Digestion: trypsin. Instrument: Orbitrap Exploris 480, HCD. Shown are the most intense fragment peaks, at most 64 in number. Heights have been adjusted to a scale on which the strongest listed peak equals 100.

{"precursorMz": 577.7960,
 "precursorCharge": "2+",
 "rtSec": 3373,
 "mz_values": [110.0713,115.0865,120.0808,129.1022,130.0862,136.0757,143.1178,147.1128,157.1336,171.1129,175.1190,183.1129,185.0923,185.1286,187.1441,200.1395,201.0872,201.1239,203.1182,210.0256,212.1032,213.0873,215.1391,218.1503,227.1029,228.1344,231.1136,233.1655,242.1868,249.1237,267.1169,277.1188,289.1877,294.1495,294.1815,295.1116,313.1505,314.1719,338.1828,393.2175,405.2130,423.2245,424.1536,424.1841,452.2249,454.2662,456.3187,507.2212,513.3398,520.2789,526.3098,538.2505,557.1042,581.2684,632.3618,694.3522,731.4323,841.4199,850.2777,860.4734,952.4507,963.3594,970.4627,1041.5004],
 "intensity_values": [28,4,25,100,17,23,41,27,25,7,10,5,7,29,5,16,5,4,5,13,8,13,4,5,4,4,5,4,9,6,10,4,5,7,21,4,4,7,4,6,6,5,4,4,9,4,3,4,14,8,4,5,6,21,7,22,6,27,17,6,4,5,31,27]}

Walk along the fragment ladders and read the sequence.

Since the precursor at m/z 577.7960 has charge 2+, its neutral mass is 1153.577 Da.

y ions read from the C-terminal end; the starting point is water plus a proton (19.018):
y1 175.1190: +156.1012 = R
y2 338.1828: +163.0638 = Y
y3 452.2249: +114.0421 = N
y4 581.2684: +129.0435 = E
y5 694.3522: +113.0838 = L/I
y6 841.4199: +147.0677 = F
y7 970.4627: +129.0428 = E
y8 1041.5004: +71.0377 = A
Difference between MH+ and the last y ion: 113.08 = L/I

Stepping through the b ions from the N-terminus, beginning from a proton (1.007):
b2 185.1286: +184.1213 = a gap that fits A + L/I (order open)
b3 314.1719: +129.0433 = E

The matching sequence is IAEFIENYR, which has a calculated mass of 1153.577 Da. The mass differences alone cannot distinguish L from I.

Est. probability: 0.99
Ion assignments:
m/z 120.0808: imm(F)
m/z 136.0757: imm(Y)
m/z 157.1336: a2
m/z 175.1190: y1
m/z 185.1286: b2
m/z 314.1719: b3
m/z 338.1828: y2
m/z 452.2249: y3
m/z 581.2684: y4
m/z 694.3522: y5
m/z 841.4199: y6
m/z 952.4507: y7-H2O
m/z 970.4627: y7
m/z 1041.5004: y8